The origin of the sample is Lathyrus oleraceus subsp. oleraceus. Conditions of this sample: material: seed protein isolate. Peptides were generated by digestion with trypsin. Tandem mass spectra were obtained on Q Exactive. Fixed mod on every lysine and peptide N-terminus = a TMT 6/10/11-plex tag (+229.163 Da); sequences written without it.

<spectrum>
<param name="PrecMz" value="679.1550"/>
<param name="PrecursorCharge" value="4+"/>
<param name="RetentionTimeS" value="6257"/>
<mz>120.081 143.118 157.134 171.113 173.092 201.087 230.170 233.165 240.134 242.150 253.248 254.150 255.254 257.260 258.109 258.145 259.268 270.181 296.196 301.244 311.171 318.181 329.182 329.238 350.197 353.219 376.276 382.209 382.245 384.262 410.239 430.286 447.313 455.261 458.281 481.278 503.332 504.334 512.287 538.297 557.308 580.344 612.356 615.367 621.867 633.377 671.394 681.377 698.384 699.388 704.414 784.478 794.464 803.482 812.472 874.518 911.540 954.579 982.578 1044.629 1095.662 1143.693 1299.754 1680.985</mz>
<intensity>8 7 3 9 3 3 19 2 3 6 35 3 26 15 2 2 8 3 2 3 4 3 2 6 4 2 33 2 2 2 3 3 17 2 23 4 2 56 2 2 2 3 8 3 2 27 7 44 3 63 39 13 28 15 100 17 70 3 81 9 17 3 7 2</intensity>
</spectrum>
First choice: VEPGSIVAIFGLGTVGLAVAEGAK
Probability: 99%
PTMs: only the fixed ones
Bonds covered: 18 of 23
Residues whose order the peaks leave open: P3-G4, F10-G11, L12-T14, G16-L17
Fragment assignments:
- 120.081: F immonium
- 143.118: VA-CO internal
- 171.113: VA internal
- 173.092: AE-CO internal
- 201.087: AE internal
- 230.170: cleaved tag
- 240.134: GSI-H2O internal
- 242.150: GLA internal
- 258.109: AEG internal
- 258.145: GSI internal
- 270.181: VGL internal
- 301.244: a1
- 318.181: IFG internal
- 329.182: GLGT internal
- 329.238: b1
- 376.276: y1
- 430.286: a2
- 447.313: y2
- 458.281: b2
- 504.334: y3
- 612.356: b4
- 615.367: y4-H2O
- 633.377: y4
- 671.394: a5
- 681.377: b5-H2O
- 699.388: b5
- 704.414: y5
- 784.478: a6
- 794.464: b6-H2O
- 803.482: y6
- 812.472: b6
- 874.518: y7
- 911.540: b7
- 954.579: a8
- 982.578: b8
- 1044.629: y9
- 1095.662: b9
- 1143.693: y10
- 1299.754: b11